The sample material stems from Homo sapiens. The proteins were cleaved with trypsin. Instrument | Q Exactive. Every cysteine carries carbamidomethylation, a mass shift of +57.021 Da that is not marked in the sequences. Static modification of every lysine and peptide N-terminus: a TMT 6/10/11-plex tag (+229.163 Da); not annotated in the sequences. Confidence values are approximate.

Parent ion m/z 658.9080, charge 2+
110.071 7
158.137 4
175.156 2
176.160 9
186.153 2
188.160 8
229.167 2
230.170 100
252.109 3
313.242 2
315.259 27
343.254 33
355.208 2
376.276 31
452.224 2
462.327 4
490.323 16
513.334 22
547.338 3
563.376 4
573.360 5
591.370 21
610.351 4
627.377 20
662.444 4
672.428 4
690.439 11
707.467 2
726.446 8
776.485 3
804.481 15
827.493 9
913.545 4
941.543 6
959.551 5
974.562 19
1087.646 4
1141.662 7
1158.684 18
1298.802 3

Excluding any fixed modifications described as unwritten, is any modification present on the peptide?
No.

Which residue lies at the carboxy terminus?
Lysine, written K.

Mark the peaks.
- whole tag, 230.170
- b1, 343.254
- y1, 376.276
- a1, 315.259
- y2, 513.334
- b3, 591.370
- y3, 627.377
- y6, 974.562
- b2, 490.323
- b5, 804.481
- b4, 690.439
- y5, 827.493
- y4, 726.446
- imm. H, 110.071
- b6, 941.543
- b3-H2O, 573.360
- y3-NH3, 610.351
- b4-H2O, 672.428
- a6, 913.545
- a2, 462.327
- a3, 563.376
- a4, 662.444
- internal NH, 252.109
- a5, 776.485
- internal TVNH, 452.224

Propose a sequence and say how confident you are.
IFTVNHK, probability 0.99